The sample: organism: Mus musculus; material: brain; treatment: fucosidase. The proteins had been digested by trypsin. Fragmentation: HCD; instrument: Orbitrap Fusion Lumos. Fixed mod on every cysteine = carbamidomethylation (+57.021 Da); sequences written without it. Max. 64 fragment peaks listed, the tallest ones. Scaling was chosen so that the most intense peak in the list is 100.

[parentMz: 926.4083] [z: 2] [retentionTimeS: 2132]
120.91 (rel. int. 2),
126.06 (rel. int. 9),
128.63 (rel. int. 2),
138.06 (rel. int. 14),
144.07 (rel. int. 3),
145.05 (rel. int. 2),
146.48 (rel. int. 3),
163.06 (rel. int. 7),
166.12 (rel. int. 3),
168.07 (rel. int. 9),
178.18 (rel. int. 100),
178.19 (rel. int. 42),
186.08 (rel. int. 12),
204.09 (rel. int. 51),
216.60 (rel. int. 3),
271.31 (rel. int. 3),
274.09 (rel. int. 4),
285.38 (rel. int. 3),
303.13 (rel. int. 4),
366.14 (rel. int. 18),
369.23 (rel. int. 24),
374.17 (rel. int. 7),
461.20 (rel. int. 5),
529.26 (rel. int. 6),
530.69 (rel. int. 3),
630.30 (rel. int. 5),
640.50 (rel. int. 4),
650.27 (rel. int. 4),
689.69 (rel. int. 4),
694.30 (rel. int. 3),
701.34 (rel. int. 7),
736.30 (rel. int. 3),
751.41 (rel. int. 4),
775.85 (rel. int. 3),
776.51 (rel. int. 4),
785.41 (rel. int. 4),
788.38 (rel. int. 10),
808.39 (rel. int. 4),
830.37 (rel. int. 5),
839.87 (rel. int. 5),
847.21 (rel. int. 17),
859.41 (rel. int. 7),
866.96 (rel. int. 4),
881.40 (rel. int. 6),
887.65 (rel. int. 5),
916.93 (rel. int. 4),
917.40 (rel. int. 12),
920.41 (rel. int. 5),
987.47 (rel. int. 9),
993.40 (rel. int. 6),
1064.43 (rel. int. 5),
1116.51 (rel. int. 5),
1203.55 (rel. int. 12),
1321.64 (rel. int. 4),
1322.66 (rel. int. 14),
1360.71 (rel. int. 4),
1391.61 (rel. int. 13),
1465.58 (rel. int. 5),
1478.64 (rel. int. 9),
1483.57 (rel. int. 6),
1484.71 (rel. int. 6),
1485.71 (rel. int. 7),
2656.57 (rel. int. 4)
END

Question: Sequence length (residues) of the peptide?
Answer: 18 residues.

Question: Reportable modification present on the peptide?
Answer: Modifications to report: none.

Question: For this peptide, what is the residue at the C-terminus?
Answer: Arginine, symbol R.

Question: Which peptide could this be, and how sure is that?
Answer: SSQASGMSEQASATCPPR
Est. probability: 0.99

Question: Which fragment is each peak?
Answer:
m/z 303.13: b3+
m/z 369.23: y3+
m/z 374.17: b4+
m/z 461.20: b5+
m/z 529.26: y4+
m/z 630.30: y5+
m/z 701.34: y6+
m/z 736.30: b8+
m/z 788.38: y7+
m/z 830.37: y16-H2O++
m/z 859.41: y8+
m/z 917.40: prec-H2O++
m/z 987.47: y9+
m/z 993.40: b10+
m/z 1064.43: b11+
m/z 1116.51: y10+
m/z 1203.55: y11+
m/z 1391.61: y13+
m/z 1465.58: b15-H2O+
m/z 1478.64: y14+
m/z 1483.57: b15+